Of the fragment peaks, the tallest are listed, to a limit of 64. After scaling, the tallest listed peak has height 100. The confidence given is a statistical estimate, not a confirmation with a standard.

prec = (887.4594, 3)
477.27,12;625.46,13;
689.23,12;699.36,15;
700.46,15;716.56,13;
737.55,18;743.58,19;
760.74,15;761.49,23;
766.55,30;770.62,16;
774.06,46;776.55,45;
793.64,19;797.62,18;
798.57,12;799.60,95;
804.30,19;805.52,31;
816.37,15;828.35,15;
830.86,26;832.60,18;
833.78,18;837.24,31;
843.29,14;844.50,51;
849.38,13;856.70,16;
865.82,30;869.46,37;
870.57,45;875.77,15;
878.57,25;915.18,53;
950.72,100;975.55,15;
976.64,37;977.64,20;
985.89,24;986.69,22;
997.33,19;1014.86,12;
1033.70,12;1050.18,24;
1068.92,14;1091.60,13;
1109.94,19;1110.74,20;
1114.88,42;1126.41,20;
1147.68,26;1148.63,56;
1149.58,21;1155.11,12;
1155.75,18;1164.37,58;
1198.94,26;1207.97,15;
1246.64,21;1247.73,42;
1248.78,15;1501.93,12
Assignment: EAIKPEEAEEYKAKLVAAGAEVSID
Assignment confidence: 99%
PTMs: none | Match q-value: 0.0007 | Neutral mass: 2659.356 Da | Order taken from the database: A2-K4, P5-E10, Y11-L15
Fragment assignments:
m/z 761.49: y8
m/z 776.55: b22+++
m/z 805.52: b23+++
m/z 832.60: y16++ or y9
m/z 843.29: b24+++
m/z 844.50: y24+++
m/z 865.82: b15++
m/z 915.18: b16++
m/z 950.72: b17++
m/z 985.89: b18++
m/z 997.33: b9 or y19++
m/z 1014.86: b19++
m/z 1050.18: b20++
m/z 1109.94: y21++
m/z 1114.88: b21++
m/z 1126.41: b10
m/z 1155.11: b22-H2O++
m/z 1164.37: b22++
m/z 1207.97: b23++

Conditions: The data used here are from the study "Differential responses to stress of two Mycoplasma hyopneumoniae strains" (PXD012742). The study's record names Mesomycoplasma hyopneumoniae J and Mesomycoplasma hyopneumoniae 7448. The study compares proteome responses to heat and oxidative stress between a pathogenic (7448) and a non-pathogenic (J) strain of Mycoplasma hyopneumoniae. Cultures of each strain were grown under control or stress conditions, with biological replicates each analysed twice by LC-MS/MS. The sample: strain: 7448; treatment: control (no stress). The enzyme used for digestion was trypsin. MS instrument: LTQ Orbitrap Elite | fragmentation: CID. The fragment scans are low resolution (about ±0.5 m/z).